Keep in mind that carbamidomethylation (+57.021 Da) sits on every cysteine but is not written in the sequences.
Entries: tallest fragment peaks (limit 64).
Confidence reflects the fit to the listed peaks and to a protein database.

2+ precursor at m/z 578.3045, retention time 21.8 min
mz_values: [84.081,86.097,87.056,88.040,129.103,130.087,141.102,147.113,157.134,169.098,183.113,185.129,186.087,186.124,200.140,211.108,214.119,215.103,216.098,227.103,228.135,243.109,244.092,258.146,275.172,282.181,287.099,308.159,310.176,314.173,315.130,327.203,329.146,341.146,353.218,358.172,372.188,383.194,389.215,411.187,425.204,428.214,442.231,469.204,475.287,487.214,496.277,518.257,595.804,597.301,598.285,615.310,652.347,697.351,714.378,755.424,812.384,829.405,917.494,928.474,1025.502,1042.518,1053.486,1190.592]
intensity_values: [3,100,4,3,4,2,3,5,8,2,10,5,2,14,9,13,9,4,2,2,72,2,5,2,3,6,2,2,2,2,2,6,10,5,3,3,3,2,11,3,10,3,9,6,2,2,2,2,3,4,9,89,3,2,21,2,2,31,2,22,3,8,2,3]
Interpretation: INVDVPENQK, probability 99%
Modifications: none; Molecular formula: C49H82N14O18; Calculated monoisotopic mass: 1154.5932 Da; Precursor error: +1.1 ppm; Matched intensity: 88%; Cleavages seen: 9 of 9; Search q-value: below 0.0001; Protein: NADPH:quinone reductase (GPY51_22880, A0A6L9JQG5); Location: 292-301; Measured neutral mass: 1154.594 Da
Annotated peaks: 84.081 immonium K-NH3, 86.097 immonium L/I, 87.056 immonium N, 88.040 immonium D, 129.103 y(1)-H2O, 130.087 y(1)-NH3, 147.113 y(1), 186.124 NV-CO internal, 200.140 a(2), 211.108 b(2)-NH3, 214.119 NV internal, 215.103 VD internal, 216.098 EN-CO internal, 227.103 PE internal, 228.135 b(2), 243.109 NQ internal, 244.092 EN internal, 258.146 y(2)-NH3, 275.172 y(2), 308.159 y(5)++, 310.176 b(3)-NH3, 314.173 VDV internal, 327.203 b(3), 329.146 NVD internal, 341.146 PEN internal, 372.188 y(3)-NH3, 389.215 y(3), 425.204 b(4)-NH3, 428.214 NVDV internal, 442.231 b(4), 469.204 PENQ internal, 518.257 y(4), 597.301 y(5)-H2O, 598.285 y(5)-NH3, 615.310 y(5), 697.351 y(6)-NH3, 714.378 y(6), 812.384 y(7)-NH3, 829.405 y(7), 928.474 y(8), 1042.518 y(9)

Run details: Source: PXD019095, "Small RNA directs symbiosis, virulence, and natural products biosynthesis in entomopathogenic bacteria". This sample is of Photorhabdus laumondii origin. Peptides were generated by digestion with trypsin. Run on Q Exactive.